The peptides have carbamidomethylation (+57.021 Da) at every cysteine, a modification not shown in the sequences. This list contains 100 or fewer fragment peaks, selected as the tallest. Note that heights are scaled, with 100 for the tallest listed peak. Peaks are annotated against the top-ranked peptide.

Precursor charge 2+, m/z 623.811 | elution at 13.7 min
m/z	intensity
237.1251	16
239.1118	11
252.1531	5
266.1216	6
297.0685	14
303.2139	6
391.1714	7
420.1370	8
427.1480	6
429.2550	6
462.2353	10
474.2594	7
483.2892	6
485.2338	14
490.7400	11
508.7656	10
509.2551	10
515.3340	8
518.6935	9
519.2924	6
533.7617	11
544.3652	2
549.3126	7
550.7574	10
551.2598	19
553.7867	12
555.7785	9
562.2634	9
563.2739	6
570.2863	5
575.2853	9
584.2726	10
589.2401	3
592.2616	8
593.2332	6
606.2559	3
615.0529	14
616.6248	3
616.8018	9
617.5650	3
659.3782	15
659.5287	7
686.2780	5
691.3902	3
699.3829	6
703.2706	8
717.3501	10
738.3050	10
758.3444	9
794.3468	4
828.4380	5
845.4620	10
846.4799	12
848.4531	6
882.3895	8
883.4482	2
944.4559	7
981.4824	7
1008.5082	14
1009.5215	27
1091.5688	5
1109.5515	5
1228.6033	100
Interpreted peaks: {"y2": 303.2139, "y4": 544.3652, "y5": 659.3782, "y7": 845.4620, "y8": 1008.5082, "y9": 1109.5515, "b2": 239.1118, "b6": 703.2706, "b9++": 550.7574, "y9-H2O": 1091.5688}
Best match: HTYGEDQIRK
Probability correct: 90%
Could also be: none found
PTMs: none; Theoretical neutral mass: 1245.6102 Da; Explained intensity: 14%; Bonds covered: 7 of 9; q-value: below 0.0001; Protein: Aminopeptidase N (CCNA_03680, A0A0H3CCT8); Protein positions: 971-980; Taxon: Caulobacter vibrioides; Measured neutral mass: 1245.607 Da

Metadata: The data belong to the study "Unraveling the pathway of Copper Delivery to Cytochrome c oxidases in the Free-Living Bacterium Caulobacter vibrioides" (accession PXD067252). Organism: Caulobacter vibrioides NA1000. Sample details: strain: NA1000; material: whole cells. Digestion enzyme: trypsin. These spectra were measured on timsTOF Pro.